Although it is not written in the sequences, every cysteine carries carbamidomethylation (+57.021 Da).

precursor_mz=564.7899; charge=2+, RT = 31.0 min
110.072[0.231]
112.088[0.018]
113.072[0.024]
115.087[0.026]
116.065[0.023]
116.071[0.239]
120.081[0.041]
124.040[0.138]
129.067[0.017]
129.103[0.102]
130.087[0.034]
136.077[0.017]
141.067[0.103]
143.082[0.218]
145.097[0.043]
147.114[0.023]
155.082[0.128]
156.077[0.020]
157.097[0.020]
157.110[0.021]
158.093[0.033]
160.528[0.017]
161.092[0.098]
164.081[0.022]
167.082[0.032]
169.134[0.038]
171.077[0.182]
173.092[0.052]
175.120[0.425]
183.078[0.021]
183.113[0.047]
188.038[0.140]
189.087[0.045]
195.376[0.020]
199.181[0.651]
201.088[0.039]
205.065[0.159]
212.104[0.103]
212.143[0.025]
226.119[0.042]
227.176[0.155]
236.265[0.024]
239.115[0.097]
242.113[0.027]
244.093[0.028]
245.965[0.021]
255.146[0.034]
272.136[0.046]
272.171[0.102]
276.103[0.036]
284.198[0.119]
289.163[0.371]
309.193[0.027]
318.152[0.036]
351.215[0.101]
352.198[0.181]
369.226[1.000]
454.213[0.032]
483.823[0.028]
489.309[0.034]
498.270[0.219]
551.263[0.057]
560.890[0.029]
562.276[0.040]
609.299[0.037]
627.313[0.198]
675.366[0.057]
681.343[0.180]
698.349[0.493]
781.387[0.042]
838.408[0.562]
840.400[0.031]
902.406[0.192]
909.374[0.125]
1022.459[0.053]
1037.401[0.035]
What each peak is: y1+ +R at 175.12, y2+ +P at 272.17, y3+ +P at 369.23, y4+ +E at 498.27, y5+ +E at 627.31, y6+ +A at 698.35, y8+ +GM[+15.9949] at 902.41, b2+ +LL at 227.18, b3+ +G at 284.20, y1-H2O+ at 157.11, y1-NH3+ at 158.09, y2-NH3+ at 255.15, y3-H2O+ at 351.22, y3-NH3+ at 352.20, y5-H2O+ at 609.30, y7-CH4SO+ at 781.39, y8-CH4SO+ at 838.41, a2+ at 199.18, int AE-CO at 173.09, int AE-H2O at 183.08, int AE at 201.09, int GM[+15.9949] at 205.07, int GM[+15.9949]A at 276.10, int LGM[+15.9949] at 318.15, imm. R-NH3 at 112.09
First choice: LLGM[+15.9949]AEEPPR (99%)
Error: +0.7 ppm | Intensity explained: 58% | Backbone bonds with an ion: 8 of 9 | Organism: Homo sapiens | Observed mass: 1127.565 Da | Order not fixed by the main ion series: none

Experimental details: Sample from Homo sapiens. The peptide ions were fragmented by HCD.